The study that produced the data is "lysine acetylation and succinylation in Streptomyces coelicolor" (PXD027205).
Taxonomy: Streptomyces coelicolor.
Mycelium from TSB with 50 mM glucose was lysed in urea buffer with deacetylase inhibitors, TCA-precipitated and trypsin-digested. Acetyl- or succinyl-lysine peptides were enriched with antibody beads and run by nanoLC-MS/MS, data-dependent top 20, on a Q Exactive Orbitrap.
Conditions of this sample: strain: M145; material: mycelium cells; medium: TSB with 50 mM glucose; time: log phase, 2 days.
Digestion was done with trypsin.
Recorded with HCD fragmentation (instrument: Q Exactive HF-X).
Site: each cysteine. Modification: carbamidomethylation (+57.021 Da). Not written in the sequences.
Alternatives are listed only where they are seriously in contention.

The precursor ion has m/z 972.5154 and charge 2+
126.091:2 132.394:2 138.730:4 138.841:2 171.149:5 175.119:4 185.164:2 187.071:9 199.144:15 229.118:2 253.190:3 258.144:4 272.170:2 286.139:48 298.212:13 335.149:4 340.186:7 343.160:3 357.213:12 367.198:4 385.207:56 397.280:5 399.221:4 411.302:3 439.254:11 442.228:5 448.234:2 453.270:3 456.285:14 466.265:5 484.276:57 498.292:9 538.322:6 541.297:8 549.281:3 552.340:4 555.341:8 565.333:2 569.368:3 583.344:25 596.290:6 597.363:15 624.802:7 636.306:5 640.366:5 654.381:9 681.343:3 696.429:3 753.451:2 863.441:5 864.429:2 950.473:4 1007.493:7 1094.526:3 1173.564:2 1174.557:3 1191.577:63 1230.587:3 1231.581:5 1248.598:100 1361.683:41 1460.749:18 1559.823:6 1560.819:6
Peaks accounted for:
1248.598  y12
1191.577  y11
484.276  b5
385.207  b4
286.139  b3
1361.683  y13
583.344  b6
1460.749  y14
199.144  VV internal
456.285  a5
298.212  VVV internal
357.213  a4
187.071  b2
624.802  y12^2
1007.493  y9
1560.819  y15 M+1
596.290  y11^2
1559.823  y15
171.149  VV-CO internal
1231.581  y12-NH3
863.441  y7
636.306  y5
466.265  b5-H2O
397.280  VVVV internal
335.149  y2
175.119  y1
258.144  a3
367.198  b4-H2O
950.473  y8
681.343  y13^2
1230.587  y12-H2O
696.429  b7
1094.526  y10
549.281  y4
1174.557  y11-NH3
753.451  b8
126.091  imm(K(ac)-NH3)
565.333  b6-H2O
229.118  EV internal
1173.564  y11-H2O
448.234  y3
Top hit: GEVVVVIGPSGSGK(+42.01)STLCR 99%
Chemical formula: C82H142N24O28S; Cleavages seen: 16 of 18; Protein match: ABC-type polar-amino-acid transporter (gluA, O50495)